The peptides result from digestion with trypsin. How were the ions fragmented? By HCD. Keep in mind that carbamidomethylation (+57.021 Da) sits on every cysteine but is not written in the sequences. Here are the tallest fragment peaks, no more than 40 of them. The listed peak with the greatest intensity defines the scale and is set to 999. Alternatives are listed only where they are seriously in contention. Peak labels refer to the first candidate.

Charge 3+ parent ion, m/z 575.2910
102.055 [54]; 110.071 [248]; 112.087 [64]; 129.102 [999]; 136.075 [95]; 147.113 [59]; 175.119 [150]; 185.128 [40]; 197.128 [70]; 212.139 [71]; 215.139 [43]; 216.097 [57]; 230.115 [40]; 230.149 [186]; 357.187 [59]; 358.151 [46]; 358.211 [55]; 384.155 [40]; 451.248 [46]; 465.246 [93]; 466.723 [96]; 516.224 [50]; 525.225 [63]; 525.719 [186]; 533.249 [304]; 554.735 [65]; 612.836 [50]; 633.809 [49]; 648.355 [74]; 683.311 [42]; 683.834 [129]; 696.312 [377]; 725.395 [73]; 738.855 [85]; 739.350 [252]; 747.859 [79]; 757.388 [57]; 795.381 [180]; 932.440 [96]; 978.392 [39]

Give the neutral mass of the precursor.
1722.851 Da, found by subtracting 1.00728 from the m/z and multiplying the difference by 3.

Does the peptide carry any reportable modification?
No, nothing to report.

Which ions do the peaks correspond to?
175.12 = y1 +R | 533.25 = y4 +PTC | 696.31 = y5 +Y | 795.38 = y6 +V | 932.44 = y7 +H | 466.72 = y7++ | 683.83 = y11++ | 747.86 = y12++ +Q | 230.15 = b2 +TK | 358.21 = b3 +Q | 465.25 = b8++ | 516.22 = y4-NH3 | 738.86 = y12-H2O++ | 739.35 = y12-NH3++ | 212.14 = b2-H2O | 197.13 = int(TL-H2O) | 215.14 = int(TL) | 230.12 = int(QT) | 358.15 = int(GYH) | 110.07 = Imm-H | 112.09 = Imm-R-NH3 | 136.08 = Imm-Y

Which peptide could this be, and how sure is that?
TKQTLGYHVYPTCR
Confidence: 99%
Also possible: none

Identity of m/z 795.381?
The ion at m/z 795.381 is y6, corresponding to the last 6 residues (VYPTCR), charge 1+.

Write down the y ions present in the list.
y1, y4, y5, y6, y7, y11 and y12.

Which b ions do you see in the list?
b2, b3 and b8.